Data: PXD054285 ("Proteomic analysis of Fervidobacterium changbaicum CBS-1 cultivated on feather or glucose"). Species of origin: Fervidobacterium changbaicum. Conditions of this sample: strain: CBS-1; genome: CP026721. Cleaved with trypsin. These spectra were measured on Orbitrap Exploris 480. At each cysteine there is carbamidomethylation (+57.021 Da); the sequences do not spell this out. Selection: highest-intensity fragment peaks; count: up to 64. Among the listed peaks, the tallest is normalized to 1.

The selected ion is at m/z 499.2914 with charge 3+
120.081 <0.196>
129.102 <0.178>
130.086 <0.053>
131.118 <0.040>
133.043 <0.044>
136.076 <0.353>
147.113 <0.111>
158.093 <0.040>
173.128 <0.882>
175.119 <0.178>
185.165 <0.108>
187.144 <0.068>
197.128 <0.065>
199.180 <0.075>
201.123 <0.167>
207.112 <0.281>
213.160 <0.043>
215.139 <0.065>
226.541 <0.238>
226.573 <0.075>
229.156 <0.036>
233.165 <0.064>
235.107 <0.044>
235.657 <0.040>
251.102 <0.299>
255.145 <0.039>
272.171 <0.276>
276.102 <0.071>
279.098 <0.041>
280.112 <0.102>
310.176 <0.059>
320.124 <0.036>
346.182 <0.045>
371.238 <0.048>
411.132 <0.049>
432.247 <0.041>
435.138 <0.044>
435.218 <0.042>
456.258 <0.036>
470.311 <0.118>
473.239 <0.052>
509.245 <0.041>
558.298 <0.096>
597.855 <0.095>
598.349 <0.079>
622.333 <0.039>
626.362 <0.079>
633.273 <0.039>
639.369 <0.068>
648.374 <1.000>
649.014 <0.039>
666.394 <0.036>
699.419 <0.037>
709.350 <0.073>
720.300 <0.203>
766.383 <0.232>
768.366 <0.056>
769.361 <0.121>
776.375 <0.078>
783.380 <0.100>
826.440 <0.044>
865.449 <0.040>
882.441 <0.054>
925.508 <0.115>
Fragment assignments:
158.09	y1-NH3
173.13	a2
175.12	y1
201.12	b2
235.66	y4 2+
371.24	internal TLR
470.31	y4
597.86	y11 2+
639.37	y12-H2O 2+
648.37	y12 2+
699.42	y7
925.51	y9
Likeliest peptide: SITLRPEGTAPVVR [0.90]
Calculated monoisotopic mass: 1494.8518 Da | Precursor mass error: +0.4 ppm | Bonds covered: 6 of 13 | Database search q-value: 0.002 | From protein: Histidine--tRNA ligase (hisS, A0ABX5QSQ8) | Order not shown by the fragments: S1-I2, L4-R5, P6-E7, G8-A10, P11-V13